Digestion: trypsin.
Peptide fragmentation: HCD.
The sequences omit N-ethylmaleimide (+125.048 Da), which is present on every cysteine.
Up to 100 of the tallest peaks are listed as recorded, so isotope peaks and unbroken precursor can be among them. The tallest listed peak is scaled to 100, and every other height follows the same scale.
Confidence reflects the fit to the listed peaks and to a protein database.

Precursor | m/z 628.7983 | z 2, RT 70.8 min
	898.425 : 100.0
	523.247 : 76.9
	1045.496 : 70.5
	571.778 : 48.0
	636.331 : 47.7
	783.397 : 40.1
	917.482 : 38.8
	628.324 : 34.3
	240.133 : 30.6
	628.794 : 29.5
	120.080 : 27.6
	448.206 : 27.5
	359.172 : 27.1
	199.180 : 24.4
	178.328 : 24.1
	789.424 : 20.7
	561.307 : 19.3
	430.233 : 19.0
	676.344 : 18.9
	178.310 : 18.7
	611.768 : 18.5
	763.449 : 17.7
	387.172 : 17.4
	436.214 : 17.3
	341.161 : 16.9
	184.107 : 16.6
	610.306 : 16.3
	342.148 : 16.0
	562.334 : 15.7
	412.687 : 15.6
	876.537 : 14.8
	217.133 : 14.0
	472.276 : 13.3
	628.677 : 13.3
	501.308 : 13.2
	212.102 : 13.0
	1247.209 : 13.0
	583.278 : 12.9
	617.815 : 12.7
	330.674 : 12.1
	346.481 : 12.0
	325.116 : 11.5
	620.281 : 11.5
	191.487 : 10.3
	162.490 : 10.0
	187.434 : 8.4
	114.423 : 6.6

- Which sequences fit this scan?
  #1 NPFDFLSSSSR (99%)

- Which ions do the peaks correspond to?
  436.214 is y4; 523.247 is y5; 636.331 is y6; 783.397 is y7; 898.425 is y8; 1045.496 is y9; 571.778 is y10 2+; 212.102 is b2; 359.172 is b3; 341.161 is b3-H2O; 342.148 is b3-NH3; 184.107 is a2; 620.281 is parent-NH3 2+; 628.794 is parent 2+; 120.080 is imm F

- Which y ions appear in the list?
  y4, y5, y6, y7, y8, y9 and y10.

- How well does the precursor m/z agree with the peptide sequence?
  Calculation gives m/z 628.7989, hence an error of -1.0 ppm.

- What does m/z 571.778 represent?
  The ion y10 2+ accounts for m/z 571.778: the last 10 residues (PFDFLSSSSR), charge 2+.